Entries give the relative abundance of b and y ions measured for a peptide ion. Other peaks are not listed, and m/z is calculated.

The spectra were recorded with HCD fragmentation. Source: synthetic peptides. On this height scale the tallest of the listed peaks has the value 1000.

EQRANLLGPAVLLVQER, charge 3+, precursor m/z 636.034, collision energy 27
175.119 (60) = y1
304.162 (80) = y2
356.690 (80) = b6++
379.232 (40) = y6++
413.233 (30) = b7++
432.220 (240) = y3
441.743 (40) = b8++
490.270 (100) = b9++
512.811 (440) = y9++
525.788 (360) = b10++
531.289 (700) = y4
541.322 (90) = y10++
575.322 (420) = b11++
599.290 (80) = b5
631.864 (160) = b12++
644.373 (1000) = y5
688.406 (20) = b13++
712.374 (290) = b6
757.457 (970) = y6
825.458 (570) = b7
856.525 (430) = y7
882.479 (710) = b8
927.562 (170) = y8
1024.615 (230) = y9
1050.569 (220) = b10
1081.636 (390) = y10
1149.637 (160) = b11
1194.720 (20) = y11
1262.722 (60) = b12

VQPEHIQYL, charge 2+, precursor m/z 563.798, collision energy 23
132.102 (30) = y1
228.134 (480) = b2
295.165 (80) = y2
416.719 (20) = b7++
450.235 (70) = y7++
498.251 (60) = b8++
514.264 (30) = y8++
673.367 (10) = y5
704.373 (20) = b6
832.431 (100) = b7
899.462 (1000) = y7
995.495 (30) = b8

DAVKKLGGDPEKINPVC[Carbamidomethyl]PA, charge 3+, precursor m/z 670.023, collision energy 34
187.071 (80) = b2
187.108 (1000) = y2
286.140 (40) = b3
347.138 (250) = y3
442.745 (100) = b9++
542.330 (40) = b5
543.260 (10) = y5
555.793 (30) = b11++
619.841 (30) = b12++
655.414 (70) = b6
676.383 (30) = b13++
733.404 (90) = b14++
769.457 (20) = b8
781.930 (30) = b15++
831.465 (50) = b16++
884.484 (130) = b9
911.498 (30) = y17++
1110.579 (30) = b11

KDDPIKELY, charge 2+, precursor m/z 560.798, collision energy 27
182.081 (500) = y1
244.129 (160) = b2
295.165 (430) = y2
359.156 (1000) = b3
413.719 (280) = b7++
424.208 (40) = y3
439.237 (10) = y7++
470.261 (760) = b8++
569.293 (490) = b5
665.387 (40) = y5
697.388 (340) = b6
762.440 (840) = y6
826.430 (310) = b7
877.467 (200) = y7
939.515 (250) = b8
992.494 (280) = y8

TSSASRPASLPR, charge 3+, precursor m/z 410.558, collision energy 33
175.119 (110) = y1
189.087 (120) = b2
272.172 (70) = y2
320.692 (50) = y6++
385.256 (20) = y3
398.743 (20) = y7++
442.259 (160) = y8++
472.288 (40) = y4
477.778 (300) = y9++
521.294 (1000) = y10++
543.325 (30) = y5
564.810 (500) = y11++
640.378 (290) = y6

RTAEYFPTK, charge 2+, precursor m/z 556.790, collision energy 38
147.113 (306) = y1
248.160 (292) = y2
329.193 (28) = b3
345.213 (403) = y3
458.236 (667) = b4
492.282 (42) = y4
621.299 (1000) = b5
768.367 (917) = b6
966.468 (42) = b8

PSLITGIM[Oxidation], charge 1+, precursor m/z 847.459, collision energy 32
166.053 (530) = y1
185.092 (240) = b2
279.137 (210) = y2
298.176 (1000) = b3
336.159 (110) = y3
411.260 (310) = b4
437.206 (590) = y4
512.308 (150) = b5
550.291 (90) = y5
569.329 (370) = b6
663.375 (20) = y6
682.413 (130) = b7

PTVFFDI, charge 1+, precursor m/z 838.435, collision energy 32
199.108 (805) = b2
298.176 (1000) = b3
394.197 (130) = y3
445.245 (377) = b4
592.313 (52) = b5
707.340 (169) = b6

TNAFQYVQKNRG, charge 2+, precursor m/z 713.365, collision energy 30
216.098 (590) = b2
287.135 (1000) = b3
346.183 (220) = y3
434.203 (200) = b4
474.278 (280) = y4
496.767 (110) = y8++
562.262 (90) = b5
570.301 (430) = y9++
602.337 (510) = y5
605.820 (540) = y10++
662.841 (110) = y11++
675.849 (80) = b11++
701.405 (580) = y6
864.469 (900) = y7
992.527 (720) = y8
1139.596 (440) = y9
1210.633 (240) = y10

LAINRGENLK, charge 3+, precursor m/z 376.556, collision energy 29
147.113 (230) = y1
185.128 (100) = b2
260.197 (60) = y2
374.240 (30) = y3
415.728 (110) = y7++
472.270 (600) = y8++
491.277 (10) = b9++
507.788 (1000) = y9++
560.304 (30) = y5
754.421 (10) = b7
830.448 (50) = y7
868.464 (100) = b8

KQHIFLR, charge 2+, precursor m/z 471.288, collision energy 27
175.119 (180) = y1
257.161 (140) = b2
343.211 (250) = y5++
407.240 (50) = y6++
435.271 (130) = y3
507.304 (50) = b4
548.355 (240) = y4
685.414 (1000) = y5
813.473 (430) = y6

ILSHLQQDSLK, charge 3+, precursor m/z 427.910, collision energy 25
147.113 (60) = y1
227.175 (70) = b2
260.197 (20) = y2
347.229 (60) = y3
451.266 (40) = b4
462.256 (30) = y4
484.762 (310) = y8++
528.278 (890) = y9++
584.820 (1000) = y10++
590.314 (50) = y5
718.373 (80) = y6
831.457 (120) = y7
1022.527 (10) = b9

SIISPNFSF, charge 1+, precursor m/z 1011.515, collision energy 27
201.123 (90) = b2
253.118 (20) = y2
314.207 (60) = b3
400.187 (40) = y3
401.239 (80) = b4
514.230 (20) = y4
611.282 (1000) = y5
612.335 (30) = b6
698.314 (360) = y6
759.404 (120) = b7
811.398 (60) = y7
846.436 (50) = b8

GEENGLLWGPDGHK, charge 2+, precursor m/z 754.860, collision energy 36
147.113 (120) = y1
187.071 (300) = b2
284.172 (110) = y2
316.114 (70) = b3
341.193 (340) = y3
430.157 (20) = b4
456.220 (20) = y4
487.178 (60) = b5
553.273 (280) = y5
610.294 (1000) = y6
796.374 (590) = y7
909.458 (410) = y8
1022.542 (70) = y9
1079.563 (120) = y10
1193.606 (30) = y11